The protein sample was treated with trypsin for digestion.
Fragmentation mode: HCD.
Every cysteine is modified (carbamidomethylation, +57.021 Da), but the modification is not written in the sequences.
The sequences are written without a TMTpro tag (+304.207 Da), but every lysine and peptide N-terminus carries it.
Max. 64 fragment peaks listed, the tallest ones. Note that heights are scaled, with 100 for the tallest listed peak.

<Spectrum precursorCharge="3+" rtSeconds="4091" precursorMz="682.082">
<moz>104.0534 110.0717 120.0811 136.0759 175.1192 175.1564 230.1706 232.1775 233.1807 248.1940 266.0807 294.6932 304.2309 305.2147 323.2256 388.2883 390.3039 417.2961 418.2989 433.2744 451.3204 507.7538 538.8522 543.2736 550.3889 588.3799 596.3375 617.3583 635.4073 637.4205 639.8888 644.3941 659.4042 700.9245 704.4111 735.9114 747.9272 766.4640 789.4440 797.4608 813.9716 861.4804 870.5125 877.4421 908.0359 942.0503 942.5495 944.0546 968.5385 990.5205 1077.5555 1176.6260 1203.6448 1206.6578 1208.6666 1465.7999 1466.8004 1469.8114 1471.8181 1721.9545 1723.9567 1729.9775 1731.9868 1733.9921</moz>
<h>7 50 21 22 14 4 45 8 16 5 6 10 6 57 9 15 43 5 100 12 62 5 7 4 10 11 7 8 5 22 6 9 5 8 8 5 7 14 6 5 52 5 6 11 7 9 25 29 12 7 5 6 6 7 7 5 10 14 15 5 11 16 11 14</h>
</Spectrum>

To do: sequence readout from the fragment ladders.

The neutral mass of the precursor (m/z 682.082, 3+) is 2043.224 Da.

y ladder, read from the C-terminal end, beginning with water plus a proton (19.018):
y1 451.3204: +432.3026 = K(+304.21)
y2 550.3889: +99.0685 = V
y3 637.4205: +87.0316 = S
y4 766.4640: +129.0435 = E
y 968.5385: +202.0745 = a gap that fits A + M, or D + S (order open)
Remaining mass between the last y ion and MH+: 1075.69 = an open gap

b series from the N-terminal end, starting value H+ (1.007):
b1 418.2989: +417.2916 = L/I with the terminal +304.21
b3 644.3941: +226.0952 = a gap that fits E + P (order open)

Joining the ladders at b 644.3941 and y 968.5385: 432.31 = K(+304.21)

Sequence with mass gaps: L[226.0952]K[202.0745]ESVK. Read L as L or I.

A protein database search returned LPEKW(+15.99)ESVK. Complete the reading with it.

226.0952 = PE (calculated 226.095)
202.0745 = W(+15.99) (calculated 202.074)
Whole peptide: calculated 2043.219 Da, measured 2043.224.

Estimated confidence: fairly high
Fragment annotation: 305.2147: tag ion | 390.3039: a1+ | 418.2989: b1+ | 451.3204: y1+ | 538.8522: b4++ | 550.3889: y2+ | 637.4205: y3+ | 639.8888: b5++ | 644.3941: b3+ | 659.4042: int PEK | 700.9245: y6++ | 704.4111: b6++ | 747.9272: b7++ | 766.4640: y4+ | 797.4608: b8++ | 813.9716: y8++ | 861.4804: int PEKW(+15.99) | 968.5385: y5+ | 990.5205: int PEKW(+15.99)E | 1077.5555: int PEKW(+15.99)ES